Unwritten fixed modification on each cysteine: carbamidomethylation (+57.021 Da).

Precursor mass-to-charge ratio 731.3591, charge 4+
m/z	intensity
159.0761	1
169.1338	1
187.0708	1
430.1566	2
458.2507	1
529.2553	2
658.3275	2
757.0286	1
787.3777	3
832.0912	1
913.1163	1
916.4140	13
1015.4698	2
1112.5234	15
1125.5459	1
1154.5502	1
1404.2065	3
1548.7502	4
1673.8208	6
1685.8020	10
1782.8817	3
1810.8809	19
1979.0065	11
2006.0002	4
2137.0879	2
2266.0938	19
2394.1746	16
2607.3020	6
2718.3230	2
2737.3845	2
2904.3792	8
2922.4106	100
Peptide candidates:
1. DAENVKPNQQIHAVEHPVEEEAPWR 99%
Chemical formula: C127H192N38O42
Precursor error: +0.6 ppm
Share of listed intensity explained: 74%
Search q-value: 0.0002
Residues the ladder does not order: V5-K6, P7-I11, A13-E15, P17-V18, E21-A22, P23-R25
Identified fragments: 159.08 a2, 187.07 b2, 430.16 b4, 458.25 y3, 658.33 y5, 787.38 y6, 916.41 y7, 1404.21 y24++, 1548.75 y13, 1673.82 b15, 1685.80 y14, 1782.88 a16, 1810.88 b16, 2266.09 y19, 2607.30 y22, 2718.32 y23-H2O, 2922.41 p

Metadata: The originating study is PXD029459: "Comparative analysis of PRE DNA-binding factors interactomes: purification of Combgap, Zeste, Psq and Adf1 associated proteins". Sample origin: Drosophila melanogaster. Recorded for this sample: strain: S2 cells; material: nuclear extract; extract: immunoprecipitation eluate. Proteins were proteolysed with trypsin. Instrument = Orbitrap Fusion Lumos.